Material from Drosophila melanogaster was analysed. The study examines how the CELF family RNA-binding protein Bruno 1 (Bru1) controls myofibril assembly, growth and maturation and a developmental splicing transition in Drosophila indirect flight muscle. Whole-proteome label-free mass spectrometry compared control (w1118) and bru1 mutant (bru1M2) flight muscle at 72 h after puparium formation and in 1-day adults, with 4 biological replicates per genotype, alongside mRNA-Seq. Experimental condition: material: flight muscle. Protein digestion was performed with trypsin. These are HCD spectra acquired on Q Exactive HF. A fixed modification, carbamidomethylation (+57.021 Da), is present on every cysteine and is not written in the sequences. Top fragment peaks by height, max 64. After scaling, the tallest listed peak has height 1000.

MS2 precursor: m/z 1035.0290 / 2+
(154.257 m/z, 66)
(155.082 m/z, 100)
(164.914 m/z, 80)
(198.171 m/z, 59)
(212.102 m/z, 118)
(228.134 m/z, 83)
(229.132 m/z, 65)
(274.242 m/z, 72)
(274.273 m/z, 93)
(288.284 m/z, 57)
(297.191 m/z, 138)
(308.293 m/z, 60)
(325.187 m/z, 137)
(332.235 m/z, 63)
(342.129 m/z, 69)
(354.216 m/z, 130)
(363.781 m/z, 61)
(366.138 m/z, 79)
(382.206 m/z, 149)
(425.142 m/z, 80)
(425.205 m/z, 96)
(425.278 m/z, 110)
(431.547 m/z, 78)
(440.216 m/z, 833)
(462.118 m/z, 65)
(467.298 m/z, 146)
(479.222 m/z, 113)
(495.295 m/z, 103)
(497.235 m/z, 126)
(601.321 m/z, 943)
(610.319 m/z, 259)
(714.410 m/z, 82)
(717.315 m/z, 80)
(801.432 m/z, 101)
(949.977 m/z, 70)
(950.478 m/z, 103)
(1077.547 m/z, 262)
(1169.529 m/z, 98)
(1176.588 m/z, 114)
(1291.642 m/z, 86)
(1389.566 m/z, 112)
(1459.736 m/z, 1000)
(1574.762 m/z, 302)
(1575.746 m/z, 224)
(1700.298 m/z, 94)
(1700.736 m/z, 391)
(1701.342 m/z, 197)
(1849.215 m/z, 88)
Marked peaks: 601.321 is y5, 714.410 is y6, 801.432 is y7, 1077.547 is y9, 1291.642 is y11, 1459.736 is y13, 1574.762 is y14, 949.977 is y18++, 325.187 is b4, 382.206 is b5, 495.295 is b6, 610.319 is b7, 297.191 is a4, 354.216 is a5, 467.298 is a6, 155.082 is GP internal, 212.102 is GPG internal, 228.134 is GGL internal, 342.129 is PDE internal, 440.216 is PGGLD internal, 950.478 is y18++ M+1
Best candidate: LGPGGLDPADVFESLPDELK
Estimated confidence: 99%
Formula: C93H145N21O32; Monoisotopic mass: 2068.0365 Da; Mass error: +3.4 ppm; Matched intensity: 65%; Bond coverage: 10 of 19; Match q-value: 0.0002; Species: Drosophila melanogaster; Neutral mass: 2068.043 Da